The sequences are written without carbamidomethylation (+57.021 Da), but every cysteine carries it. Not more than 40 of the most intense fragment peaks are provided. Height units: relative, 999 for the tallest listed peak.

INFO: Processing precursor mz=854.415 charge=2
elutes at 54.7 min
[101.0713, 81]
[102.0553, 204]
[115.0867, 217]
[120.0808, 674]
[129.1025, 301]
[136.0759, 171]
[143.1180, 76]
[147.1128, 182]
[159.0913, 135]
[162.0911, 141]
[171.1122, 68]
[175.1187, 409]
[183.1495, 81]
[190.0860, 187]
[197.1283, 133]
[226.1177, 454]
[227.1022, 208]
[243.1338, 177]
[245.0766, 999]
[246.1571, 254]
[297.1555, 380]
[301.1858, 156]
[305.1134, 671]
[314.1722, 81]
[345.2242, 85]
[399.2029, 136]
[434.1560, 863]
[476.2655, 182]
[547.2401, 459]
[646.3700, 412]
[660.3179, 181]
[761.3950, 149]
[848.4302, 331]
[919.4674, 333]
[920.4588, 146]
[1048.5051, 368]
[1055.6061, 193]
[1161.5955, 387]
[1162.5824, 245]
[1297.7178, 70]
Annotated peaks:
175.1187  y1
246.1571  y2
345.2242  y3
476.2655  y4
646.3700  y6
761.3950  y7
848.4302  y8
919.4674  y9
1048.5051  y10
1161.5955  y11
190.0860  b1
305.1134  b2
434.1560  b3
547.2401  b4
660.3179  b5
162.0911  a1
143.1180  internal GI-CO
171.1122  internal GI
243.1338  internal EI
245.0766  internal DE
314.1722  internal LEA
102.0553  immonium E
120.0808  immonium F
Peptide call: [Acetyl]-FDEILEASDGIMVAR (prob. 99%)
Mods: acetylation on the N-terminus | Formula: C74H118N18O26S | Monoisotopic mass: 1706.8185 Da | Intensity explained: 70% | Neutral mass: 1706.815 Da

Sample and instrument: Taxon: Homo sapiens. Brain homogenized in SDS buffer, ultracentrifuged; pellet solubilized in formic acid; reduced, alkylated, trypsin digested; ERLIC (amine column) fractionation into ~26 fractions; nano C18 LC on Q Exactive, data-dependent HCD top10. Recorded for this sample: run type: fraction series; material: post-mortem brain tissue; clinical group: dementia; fraction: ERLIC fraction 12. The protease used was trypsin. Fragmentation type: HCD.